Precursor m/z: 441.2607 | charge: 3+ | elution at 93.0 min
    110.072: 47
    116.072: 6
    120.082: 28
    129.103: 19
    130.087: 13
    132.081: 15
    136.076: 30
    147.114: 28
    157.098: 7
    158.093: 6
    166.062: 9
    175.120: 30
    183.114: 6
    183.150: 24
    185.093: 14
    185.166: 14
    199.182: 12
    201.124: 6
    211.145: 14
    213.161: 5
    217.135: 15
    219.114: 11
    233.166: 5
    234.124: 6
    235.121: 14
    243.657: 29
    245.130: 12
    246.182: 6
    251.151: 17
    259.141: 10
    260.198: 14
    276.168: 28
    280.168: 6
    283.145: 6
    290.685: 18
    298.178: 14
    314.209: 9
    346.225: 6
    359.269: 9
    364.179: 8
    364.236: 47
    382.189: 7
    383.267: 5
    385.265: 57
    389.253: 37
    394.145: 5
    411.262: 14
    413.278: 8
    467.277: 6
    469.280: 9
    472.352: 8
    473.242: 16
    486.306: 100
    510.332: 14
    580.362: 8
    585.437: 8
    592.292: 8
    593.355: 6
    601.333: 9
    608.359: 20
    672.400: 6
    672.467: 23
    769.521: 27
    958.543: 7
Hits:
- IIHPFIDPLTR (probable)
Modified residues: none; Molecular formula: C63H100N16O15; Theoretical neutral mass: 1320.7554 Da; Matched intensity: 50%; Bonds covered: 7 of 10; Residues the ladder does not order: I1-H3, P4-F5
Ions assigned:
- y4, 486.306
- imm. H, 110.072
- b3, 364.236
- y3, 389.253
- y1, 175.120
- y4 2+, 243.657
- imm. F, 120.082
- y2, 276.168
- b5, 608.359
- internal IH, 251.151
- internal PFID, 473.242
- internal PF-CO, 217.135
- internal HP, 235.121
- a2, 199.182
- internal PF, 245.130
- y2-NH3, 259.141
- y5, 601.333
- y4-NH3, 469.280
- a5, 580.362
- internal HPF, 382.189
- y8, 958.543
- b3-H2O, 346.225
- y1-NH3, 158.093
Apparently also in the isolation window: IPSIIVLK, charge 2, m/z 441.81; its peaks: y1 147.114, b2 211.145, y2 260.198, b3 298.178, y3 359.269, b4 411.262, y4 472.352, y5 585.437, y6 672.467, y7 769.521

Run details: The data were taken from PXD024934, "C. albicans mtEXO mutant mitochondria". This sample is of Candida albicans origin. The sample: material: isolated mitochondria; extract: FASP trypsin digest. Enzyme used for proteolysis: trypsin. Run on LTQ Orbitrap Elite, fragmented with HCD.